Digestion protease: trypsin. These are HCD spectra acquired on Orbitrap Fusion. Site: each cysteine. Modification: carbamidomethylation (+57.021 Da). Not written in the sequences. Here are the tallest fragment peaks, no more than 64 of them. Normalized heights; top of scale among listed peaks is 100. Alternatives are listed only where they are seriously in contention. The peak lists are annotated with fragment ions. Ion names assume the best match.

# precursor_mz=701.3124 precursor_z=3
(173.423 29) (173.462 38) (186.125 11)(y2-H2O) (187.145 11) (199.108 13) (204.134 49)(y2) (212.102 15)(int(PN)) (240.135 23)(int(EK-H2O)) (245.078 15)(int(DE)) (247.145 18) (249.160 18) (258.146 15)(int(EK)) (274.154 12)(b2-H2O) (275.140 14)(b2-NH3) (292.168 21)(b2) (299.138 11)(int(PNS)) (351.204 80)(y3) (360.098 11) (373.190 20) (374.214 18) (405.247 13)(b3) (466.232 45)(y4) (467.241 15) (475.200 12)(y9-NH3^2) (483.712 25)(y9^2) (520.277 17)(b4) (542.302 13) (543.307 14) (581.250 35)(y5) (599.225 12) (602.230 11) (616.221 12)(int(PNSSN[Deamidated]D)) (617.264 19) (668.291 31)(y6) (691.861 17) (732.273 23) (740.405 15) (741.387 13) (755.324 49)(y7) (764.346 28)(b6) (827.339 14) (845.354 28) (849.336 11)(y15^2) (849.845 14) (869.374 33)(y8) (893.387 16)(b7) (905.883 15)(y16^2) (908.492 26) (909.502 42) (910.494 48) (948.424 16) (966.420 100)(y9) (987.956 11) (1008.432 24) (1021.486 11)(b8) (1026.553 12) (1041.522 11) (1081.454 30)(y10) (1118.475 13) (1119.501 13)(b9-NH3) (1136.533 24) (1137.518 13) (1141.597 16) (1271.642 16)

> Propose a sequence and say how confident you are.
KYLDEDEKDPNSSN[Deamidated]DFGK
Posterior probability: 0.98

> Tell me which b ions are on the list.
b2, b3, b4, b6, b7 and b8.